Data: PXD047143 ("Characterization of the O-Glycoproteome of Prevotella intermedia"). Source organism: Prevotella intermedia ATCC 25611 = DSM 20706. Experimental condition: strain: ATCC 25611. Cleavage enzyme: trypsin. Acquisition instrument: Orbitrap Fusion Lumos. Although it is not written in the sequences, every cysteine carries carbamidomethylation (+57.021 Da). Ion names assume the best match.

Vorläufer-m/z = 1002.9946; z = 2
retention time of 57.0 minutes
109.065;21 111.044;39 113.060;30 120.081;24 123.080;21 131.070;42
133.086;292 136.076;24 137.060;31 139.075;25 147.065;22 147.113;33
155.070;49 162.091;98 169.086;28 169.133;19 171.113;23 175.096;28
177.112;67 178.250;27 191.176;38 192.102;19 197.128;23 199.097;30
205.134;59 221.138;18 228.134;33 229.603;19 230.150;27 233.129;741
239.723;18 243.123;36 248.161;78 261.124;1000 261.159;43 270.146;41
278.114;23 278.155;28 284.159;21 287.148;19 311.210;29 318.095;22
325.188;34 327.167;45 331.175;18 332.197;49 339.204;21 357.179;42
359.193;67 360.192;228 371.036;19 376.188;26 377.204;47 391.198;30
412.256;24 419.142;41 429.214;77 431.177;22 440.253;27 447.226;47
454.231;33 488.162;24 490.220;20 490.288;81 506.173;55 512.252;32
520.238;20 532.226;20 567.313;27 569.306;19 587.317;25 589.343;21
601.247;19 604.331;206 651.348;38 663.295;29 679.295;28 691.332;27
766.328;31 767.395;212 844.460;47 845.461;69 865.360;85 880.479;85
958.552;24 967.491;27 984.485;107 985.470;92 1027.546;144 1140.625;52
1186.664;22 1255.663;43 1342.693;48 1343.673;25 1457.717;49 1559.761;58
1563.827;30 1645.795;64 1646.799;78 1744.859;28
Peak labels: {"y1": 147.113, "y2": 248.161, "y3": 377.204, "y4": 490.288, "y5": 604.331, "y6": 767.395, "y7": 880.479, "y8": 1027.546, "y9": 1140.625, "y10": 1255.663, "y11": 1342.693, "y12": 1457.717, "y14": 1645.795, "y15": 1744.859, "b2": 261.124, "b3": 360.192, "b4": 447.226, "b6": 663.295, "b8": 865.360, "y2-H2O": 230.150, "y3-H2O": 359.193, "b4-H2O": 429.214, "a1": 162.091, "a2": 233.129, "a3": 332.197, "int AV": 171.113, "int NL": 228.134, "int IF": 261.159, "int YN": 278.114, "int DSD": 318.095, "int NLE": 357.179, "int DIF": 376.188, "int LYN": 391.198, "int TDSD": 419.142, "int DSDI": 431.177, "int YNLE": 520.238, "Imm-F": 120.081, "Imm-Y": 136.076, "y14 M+1": 1646.799}
Suggested sequence: [+26.0157]-YAVSTDSDIFLYNLETK, fairly high
Monoisotopic mass: 2003.9728 Da | Error: +0.9 ppm | Observed mass: 2003.975 Da